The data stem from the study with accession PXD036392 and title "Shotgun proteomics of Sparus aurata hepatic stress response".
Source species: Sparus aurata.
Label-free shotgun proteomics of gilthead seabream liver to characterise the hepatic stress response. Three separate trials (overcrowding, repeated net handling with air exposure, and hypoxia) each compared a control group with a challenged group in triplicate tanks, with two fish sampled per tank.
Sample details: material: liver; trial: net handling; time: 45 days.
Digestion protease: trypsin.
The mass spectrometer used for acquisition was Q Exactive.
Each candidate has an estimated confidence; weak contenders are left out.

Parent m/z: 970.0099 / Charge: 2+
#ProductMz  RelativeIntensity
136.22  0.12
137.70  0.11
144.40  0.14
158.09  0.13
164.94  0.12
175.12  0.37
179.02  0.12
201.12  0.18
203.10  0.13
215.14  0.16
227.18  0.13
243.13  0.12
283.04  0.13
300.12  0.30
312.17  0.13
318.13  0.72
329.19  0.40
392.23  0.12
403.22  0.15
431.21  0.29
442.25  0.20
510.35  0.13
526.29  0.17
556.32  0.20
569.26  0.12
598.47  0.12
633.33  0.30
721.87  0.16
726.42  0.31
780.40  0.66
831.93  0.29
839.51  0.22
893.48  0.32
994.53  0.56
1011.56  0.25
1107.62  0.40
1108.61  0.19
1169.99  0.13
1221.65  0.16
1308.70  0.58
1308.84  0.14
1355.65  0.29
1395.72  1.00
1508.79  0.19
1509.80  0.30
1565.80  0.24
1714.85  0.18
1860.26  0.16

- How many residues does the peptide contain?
  Number of residues: 18.

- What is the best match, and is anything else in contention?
  1. TTDLLSSNLTIFSLNSGR, 0.99

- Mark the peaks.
  y1-NH3 = 158.09; y1 = 175.12; internal-LS = 201.12; b2 = 203.10; internal-LT = 215.14; internal-LL = 227.18; b3-H2O = 300.12; b3 = 318.13; a4 = 403.22; b4 = 431.21; b5-H2O = 526.29; y6 = 633.33; y7 = 780.40; y8 = 893.48; y9 = 994.53; y10 = 1107.62; y11 = 1221.65; y13 = 1395.72; y14 = 1508.79; y14 13C = 1509.80

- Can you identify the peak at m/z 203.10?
  The ion b2 accounts for m/z 203.10: the first 2 residues (TT), charge 1+.

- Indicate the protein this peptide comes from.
  Proteasome subunit beta (LOC115579010, A0A671XE49), residues 96 to 113.